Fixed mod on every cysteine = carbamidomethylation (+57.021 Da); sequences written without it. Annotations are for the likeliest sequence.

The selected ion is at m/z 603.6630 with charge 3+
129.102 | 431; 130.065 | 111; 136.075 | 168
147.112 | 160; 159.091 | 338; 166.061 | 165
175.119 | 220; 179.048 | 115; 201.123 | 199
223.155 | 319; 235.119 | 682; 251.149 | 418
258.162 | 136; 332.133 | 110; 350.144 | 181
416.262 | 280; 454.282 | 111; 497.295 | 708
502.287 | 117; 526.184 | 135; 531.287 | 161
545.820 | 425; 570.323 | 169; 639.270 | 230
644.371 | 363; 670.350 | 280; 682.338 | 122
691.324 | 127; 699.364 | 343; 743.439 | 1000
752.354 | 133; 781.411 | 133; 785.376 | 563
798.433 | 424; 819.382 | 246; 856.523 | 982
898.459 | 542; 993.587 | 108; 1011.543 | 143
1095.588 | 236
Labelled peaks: 785.376 (y7); 898.459 (y8); 129.102 (y1-H2O); 798.433 (b7); 699.364 (b6); 670.350 (y6); 201.123 (a2); 147.112 (y1); 1011.543 (y9); 781.411 (b7-NH3); 682.338 (b6-NH3)
Possible sequences:
1. DLKLDNVLLDSEGHIK (strong)
Mods: none; Elemental formula: C79H133N21O27; Calculated mass: 1807.9680 Da; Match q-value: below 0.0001; Protein match: Protein kinase C iota type (Prkci, Q62074); Protein positions: 377-392; Precursor neutral mass: 1807.967 Da; Order not fixed by the main ion series: D1-N6, S11-I15

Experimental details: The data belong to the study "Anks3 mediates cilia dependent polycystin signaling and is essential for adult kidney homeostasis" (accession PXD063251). The sample was prepared from Mus musculus. The study asks how Anks3 mediates cilia-dependent polycystin signaling in the kidney. Anks3 was immunoprecipitated from primary kidney cell cultures of an inducible Pkd1 conditional mouse line, with (Pkd1 knockout) or without (wild type) in vitro doxycycline induction, three mice each. The Anks3 interactors and phosphorylation changes were compared by label-free proteomics. Proteolysis was carried out with trypsin. These spectra were measured on Q Exactive Plus.